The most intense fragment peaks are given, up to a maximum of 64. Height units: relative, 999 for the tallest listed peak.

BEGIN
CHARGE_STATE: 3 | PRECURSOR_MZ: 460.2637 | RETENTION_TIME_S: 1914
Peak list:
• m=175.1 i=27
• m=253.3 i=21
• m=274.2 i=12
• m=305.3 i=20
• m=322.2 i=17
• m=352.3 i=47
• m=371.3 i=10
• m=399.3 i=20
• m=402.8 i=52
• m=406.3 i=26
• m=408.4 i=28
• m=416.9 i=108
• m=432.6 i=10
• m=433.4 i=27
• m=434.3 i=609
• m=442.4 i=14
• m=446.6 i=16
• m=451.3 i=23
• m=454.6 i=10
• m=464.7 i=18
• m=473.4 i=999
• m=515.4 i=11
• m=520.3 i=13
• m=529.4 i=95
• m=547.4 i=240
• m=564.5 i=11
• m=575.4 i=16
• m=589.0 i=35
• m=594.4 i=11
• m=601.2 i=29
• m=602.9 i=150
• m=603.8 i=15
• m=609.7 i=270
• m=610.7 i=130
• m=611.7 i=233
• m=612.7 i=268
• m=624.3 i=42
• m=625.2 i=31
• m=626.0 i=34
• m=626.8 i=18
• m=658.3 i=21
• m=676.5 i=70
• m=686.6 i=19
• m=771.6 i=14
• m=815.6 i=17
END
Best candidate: [+304.2071]-ELREPQFR
Chance of being right: 98%
Monoisotopic mass: 1377.7689 Da
Mass error: +0.2 ppm
Cleavages seen: 3 of 7
Source protein: DNA repair protein RAD50 (RAD50, Q92878)
Location: 1091-1098
Species: Homo sapiens
Neutral mass: 1377.769 Da
Explained peaks:
* 175.1 = y1
* 676.5 = y5
* 473.4 = y7++
* 434.3 = b1
* 352.3 = b3++
* 602.9 = b7++
* 433.4 = y3-NH3
* 658.3 = y5-H2O
* 406.3 = a1
* 416.9 = y6++ or b4++
* 529.4 = b6++ or b2-H2O
* 547.4 = b2 or y4

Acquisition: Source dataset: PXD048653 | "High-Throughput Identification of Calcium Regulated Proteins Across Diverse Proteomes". The sample originates from Homo sapiens. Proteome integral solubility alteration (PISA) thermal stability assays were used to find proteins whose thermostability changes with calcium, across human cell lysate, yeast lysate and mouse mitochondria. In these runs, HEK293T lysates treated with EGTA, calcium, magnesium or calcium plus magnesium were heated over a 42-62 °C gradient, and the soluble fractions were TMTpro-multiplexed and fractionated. HEK293T lysate mixed with EGTA, CaCl2, MgCl2 or both, heated 42-62 °C, soluble fraction collected; reduced, alkylated, SP3 cleanup, LysC/trypsin digestion, TMTpro labelling, fractionation; Orbitrap Eclipse LC-MS/MS. The sample: strain: HEK293T; material: cell lysate, soluble fraction after heating; treatment: thermal gradient 42-62 °C (PISA). The proteins underwent trypsin digestion. Measured on Orbitrap Eclipse (CID). Fragments were measured at unit resolution, so match them within 0.5 m/z.